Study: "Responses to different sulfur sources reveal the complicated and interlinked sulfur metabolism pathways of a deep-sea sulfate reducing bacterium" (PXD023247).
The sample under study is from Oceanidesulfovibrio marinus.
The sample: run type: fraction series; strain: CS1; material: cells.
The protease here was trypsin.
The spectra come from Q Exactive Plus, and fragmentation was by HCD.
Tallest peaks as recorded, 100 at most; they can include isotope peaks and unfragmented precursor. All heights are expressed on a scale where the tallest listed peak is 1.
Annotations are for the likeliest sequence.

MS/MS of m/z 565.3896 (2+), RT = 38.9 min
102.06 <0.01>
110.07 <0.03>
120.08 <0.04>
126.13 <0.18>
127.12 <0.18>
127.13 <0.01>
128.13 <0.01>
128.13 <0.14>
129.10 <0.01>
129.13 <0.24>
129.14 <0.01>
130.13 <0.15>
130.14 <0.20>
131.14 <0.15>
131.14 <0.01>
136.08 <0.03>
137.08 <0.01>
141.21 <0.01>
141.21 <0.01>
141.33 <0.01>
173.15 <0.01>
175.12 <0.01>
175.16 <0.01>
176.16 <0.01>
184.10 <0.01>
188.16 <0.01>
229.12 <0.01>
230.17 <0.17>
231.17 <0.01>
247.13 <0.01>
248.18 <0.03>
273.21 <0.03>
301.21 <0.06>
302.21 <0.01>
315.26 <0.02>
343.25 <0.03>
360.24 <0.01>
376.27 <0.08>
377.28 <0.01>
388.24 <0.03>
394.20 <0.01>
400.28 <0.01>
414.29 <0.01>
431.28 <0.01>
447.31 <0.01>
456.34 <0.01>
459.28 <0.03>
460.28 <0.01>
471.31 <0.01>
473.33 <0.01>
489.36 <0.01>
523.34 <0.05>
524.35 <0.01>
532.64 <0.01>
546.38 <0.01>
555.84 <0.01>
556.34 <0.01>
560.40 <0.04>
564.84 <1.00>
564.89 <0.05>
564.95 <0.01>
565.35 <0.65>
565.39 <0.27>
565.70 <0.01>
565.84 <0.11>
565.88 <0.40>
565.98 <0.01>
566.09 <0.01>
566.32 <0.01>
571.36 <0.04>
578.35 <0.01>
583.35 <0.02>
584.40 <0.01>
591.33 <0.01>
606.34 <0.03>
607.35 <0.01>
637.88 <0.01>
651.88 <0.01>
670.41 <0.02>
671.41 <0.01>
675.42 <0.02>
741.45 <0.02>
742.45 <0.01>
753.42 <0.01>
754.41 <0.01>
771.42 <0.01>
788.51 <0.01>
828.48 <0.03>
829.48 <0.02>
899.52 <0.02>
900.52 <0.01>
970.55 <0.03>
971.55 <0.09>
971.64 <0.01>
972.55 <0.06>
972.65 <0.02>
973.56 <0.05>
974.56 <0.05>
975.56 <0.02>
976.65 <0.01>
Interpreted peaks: y1 +K(+229.16) at 376.27, y2 +A at 447.31, y3 +V at 546.38, b2 +(+229.16)-GL at 400.28, b3 +A at 471.31, b4 +L at 584.40, p^2+ at 565.39, tag ion at 230.17, reporter ion at 126.13, reporter ion at 127.12, reporter ion at 127.13, reporter ion at 128.13, reporter ion at 128.13, reporter ion at 129.13, reporter ion at 129.14, reporter ion at 130.13, reporter ion at 130.14, reporter ion at 131.14, reporter ion at 131.14, tag ion isotope at 231.17, y1 isotope at 377.28
Candidates:
1. (+229.16)-GLALVAK(+229.16) 90%
Modified residues: a TMT 6/10/11-plex tag on the N-terminus and a TMT 6/10/11-plex tag on K7 | Formula: C47[13C]8H98N10[15N]2O12 | Precursor mass error: +0.9 ppm | Explained intensity: 35% | Backbone bonds with an ion: 5 of 6 | Precursor neutral mass: 1128.765 Da | Order not shown by the fragments: G1-L2